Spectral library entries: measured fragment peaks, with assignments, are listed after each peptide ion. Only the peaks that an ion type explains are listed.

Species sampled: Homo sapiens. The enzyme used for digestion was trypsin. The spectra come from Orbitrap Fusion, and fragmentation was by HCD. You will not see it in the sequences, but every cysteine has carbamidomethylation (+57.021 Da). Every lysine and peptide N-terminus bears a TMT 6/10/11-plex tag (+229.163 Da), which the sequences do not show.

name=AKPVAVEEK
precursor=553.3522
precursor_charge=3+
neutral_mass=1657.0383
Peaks
230.169	100 (intact tag)
301.206	8 (b1)
329.735	14 (b2++)
376.274	35 (y1)
427.796	13 (b4++)
463.313	18 (b5++)
505.318	12 (y2)
512.846	7 (b6++)
577.372	7 (b7++)
634.359	15 (y3)
658.464	6 (b2)
679.425	5 (y8++)
733.428	9 (y4)
804.468	11 (y5)
1000.591	17 (y7)
Match confidence: near certain, 99%

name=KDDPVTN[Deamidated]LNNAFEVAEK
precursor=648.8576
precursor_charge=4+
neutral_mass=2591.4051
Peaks
120.080	92 (Imm-F)
201.124	7 (int VT)
230.170	74 (intact tag)
277.117	15 (int FE)
351.731	9 (b2++)
376.275	94 (y1)
409.244	65 (b3++)
457.770	12 (b4++)
487.307	40 (y2-H2O)
505.318	49 (y2)
507.303	17 (b5++)
558.339	10 (y3-H2O)
576.354	67 (y3)
615.341	100 (b7++)
671.884	38 (b8++)
675.423	27 (y4)
728.905	53 (b9++)
777.416	10 (b10-NH3++)
785.927	27 (b10++)
804.470	14 (y5)
817.476	17 (b3)
821.443	14 (b11++)
951.527	9 (y6)
Match confidence: very likely, 95%